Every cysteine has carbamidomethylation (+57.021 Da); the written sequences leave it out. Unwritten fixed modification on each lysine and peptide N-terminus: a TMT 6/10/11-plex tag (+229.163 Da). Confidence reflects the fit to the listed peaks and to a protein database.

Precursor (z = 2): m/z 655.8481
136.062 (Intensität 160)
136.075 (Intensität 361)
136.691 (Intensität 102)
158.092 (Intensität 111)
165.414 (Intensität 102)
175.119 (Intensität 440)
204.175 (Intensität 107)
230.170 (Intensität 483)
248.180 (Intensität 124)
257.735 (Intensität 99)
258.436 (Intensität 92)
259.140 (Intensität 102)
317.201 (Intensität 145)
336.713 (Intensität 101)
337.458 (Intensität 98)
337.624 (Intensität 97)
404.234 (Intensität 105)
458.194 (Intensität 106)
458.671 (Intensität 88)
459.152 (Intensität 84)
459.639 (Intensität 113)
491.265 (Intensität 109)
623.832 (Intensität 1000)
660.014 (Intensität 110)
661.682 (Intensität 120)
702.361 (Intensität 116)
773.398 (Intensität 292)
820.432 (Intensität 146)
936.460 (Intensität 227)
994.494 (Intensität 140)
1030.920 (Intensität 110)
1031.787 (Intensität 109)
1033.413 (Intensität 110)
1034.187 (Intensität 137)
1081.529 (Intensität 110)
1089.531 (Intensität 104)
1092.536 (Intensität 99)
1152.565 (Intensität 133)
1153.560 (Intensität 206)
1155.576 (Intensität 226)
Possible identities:
1) SSSPGGAYVTR 0.99
Share of listed intensity explained: 41%
Bonds covered: 7 of 10
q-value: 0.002
Species: Mus musculus
Peptide ends: one end was not made by the enzyme
Fragment matches: 175.12: y1 | 820.43: y8 | 994.49: y10 | 317.20: b1 | 404.23: b2 | 491.27: b3 | 702.36: b6 | 773.40: b7 | 936.46: b8 | 158.09: y1-NH3 | 259.14: y2-NH3 | 136.08: imm Y | 230.17: whole tag

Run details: The sample is from Mus musculus. Lysis in urea, Lys-C/trypsin digestion, TMT10plex labelling, pooled, basic pH reverse-phase fractionation into 18 fractions, nanoLC-MS/MS on Q Exactive Plus, data-dependent acquisition. Sample details: material: primary lung fibroblasts; tmt channels: control, hypoosmotic, hyperosmotic, low temperature, high temperature (duplicates) mixed in one run. Protease for the digest: trypsin. Ion dissociation was performed by HCD.